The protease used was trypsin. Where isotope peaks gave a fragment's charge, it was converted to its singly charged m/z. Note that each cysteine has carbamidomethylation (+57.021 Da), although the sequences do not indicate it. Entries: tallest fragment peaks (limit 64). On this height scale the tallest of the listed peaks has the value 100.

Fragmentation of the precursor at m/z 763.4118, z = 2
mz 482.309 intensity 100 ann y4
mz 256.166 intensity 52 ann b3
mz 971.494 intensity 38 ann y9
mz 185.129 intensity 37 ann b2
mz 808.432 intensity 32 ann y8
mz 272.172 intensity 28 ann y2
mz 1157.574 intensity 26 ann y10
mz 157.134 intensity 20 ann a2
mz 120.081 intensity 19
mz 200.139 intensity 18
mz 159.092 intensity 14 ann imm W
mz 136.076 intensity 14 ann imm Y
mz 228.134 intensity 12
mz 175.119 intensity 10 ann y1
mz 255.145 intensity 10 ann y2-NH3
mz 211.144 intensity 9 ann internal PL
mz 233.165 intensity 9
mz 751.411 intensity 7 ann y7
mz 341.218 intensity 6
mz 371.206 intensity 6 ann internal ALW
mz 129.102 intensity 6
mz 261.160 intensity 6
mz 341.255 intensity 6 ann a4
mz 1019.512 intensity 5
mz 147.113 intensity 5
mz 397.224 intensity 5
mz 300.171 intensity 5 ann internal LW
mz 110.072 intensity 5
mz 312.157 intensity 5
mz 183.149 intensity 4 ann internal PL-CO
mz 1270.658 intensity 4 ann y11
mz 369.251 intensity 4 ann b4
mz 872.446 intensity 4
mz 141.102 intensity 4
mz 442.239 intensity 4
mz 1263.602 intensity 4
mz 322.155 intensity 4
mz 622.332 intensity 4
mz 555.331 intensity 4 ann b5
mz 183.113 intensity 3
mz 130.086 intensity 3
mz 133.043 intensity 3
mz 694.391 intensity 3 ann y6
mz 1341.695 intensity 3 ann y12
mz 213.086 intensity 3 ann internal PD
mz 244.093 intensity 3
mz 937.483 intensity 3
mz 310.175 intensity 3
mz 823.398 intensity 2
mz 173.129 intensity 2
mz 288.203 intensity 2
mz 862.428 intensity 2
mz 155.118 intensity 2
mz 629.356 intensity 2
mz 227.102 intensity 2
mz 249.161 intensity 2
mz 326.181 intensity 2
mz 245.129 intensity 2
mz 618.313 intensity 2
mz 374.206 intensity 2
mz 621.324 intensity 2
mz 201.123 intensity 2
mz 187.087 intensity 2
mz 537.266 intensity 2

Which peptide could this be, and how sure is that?
ALALWYGGPDPLPR
Match probability: 90%
Alternative assignments: AIALWYGGPDPLPR 10%

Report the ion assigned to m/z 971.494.
The identity of the m/z 971.494 peak is y9: the last 9 residues (YGGPDPLPR), charge 1+.

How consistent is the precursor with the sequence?
theoretical_mz=763.4117; error=+0.1 ppm.

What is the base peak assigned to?
m/z 482.309, ion y4, the last 4 residues (PLPR), charge 1+.

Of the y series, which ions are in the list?
y1, y2, y4, y6, y7, y8, y9, y10, y11 and y12.